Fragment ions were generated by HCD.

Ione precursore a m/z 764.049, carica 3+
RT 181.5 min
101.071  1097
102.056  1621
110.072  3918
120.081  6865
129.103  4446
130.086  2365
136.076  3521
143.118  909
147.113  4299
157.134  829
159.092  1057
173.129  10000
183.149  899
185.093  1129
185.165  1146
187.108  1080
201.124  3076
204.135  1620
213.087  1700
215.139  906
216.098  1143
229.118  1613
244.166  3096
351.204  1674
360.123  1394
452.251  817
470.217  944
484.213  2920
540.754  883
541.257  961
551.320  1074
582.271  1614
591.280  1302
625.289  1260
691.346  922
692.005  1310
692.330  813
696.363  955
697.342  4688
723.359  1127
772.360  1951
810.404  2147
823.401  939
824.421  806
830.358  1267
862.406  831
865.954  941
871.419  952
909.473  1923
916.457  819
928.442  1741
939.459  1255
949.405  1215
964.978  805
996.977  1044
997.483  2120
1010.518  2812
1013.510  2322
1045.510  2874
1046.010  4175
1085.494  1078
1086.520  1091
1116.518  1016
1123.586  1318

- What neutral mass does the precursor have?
  From (m/z − 1.00728) × 3 we get 2289.125 Da.

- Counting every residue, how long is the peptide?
  Its length is 21 residues.

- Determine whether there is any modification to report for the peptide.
  Yes. Mods: oxidation on M5.

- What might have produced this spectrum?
  SIPDM(ox)LELDHLTVSGDVTFGK, very strong

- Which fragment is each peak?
  147.113 is y1+ | 204.135 is y2+ | 351.204 is y3+ | 452.251 is y4+ | 551.320 is y5+ | 723.359 is y7+ | 810.404 is y8+ | 909.473 is y9+ | 1010.518 is y10+ | 865.954 is y16++ | 939.459 is y17++ | 996.977 is y18++ | 1045.510 is y19++ | 697.342 is y19+++ | 201.124 is b2+ | 691.346 is b12++ | 129.103 is y1-H2O+ | 130.086 is y1-NH3+ | 187.108 is y2-NH3+ | 1013.510 is y19-CH4SO++ | 173.129 is a2+ | 185.093 is internal-PD-CO | 213.087 is internal-PD | 215.139 is internal-LT | 229.118 is internal-LD | 360.123 is internal-PDM(ox) | 102.056 is imm E | 110.072 is imm H | 120.081 is imm F | 997.483 is y18++ isotope | 1046.010 is y19++ isotope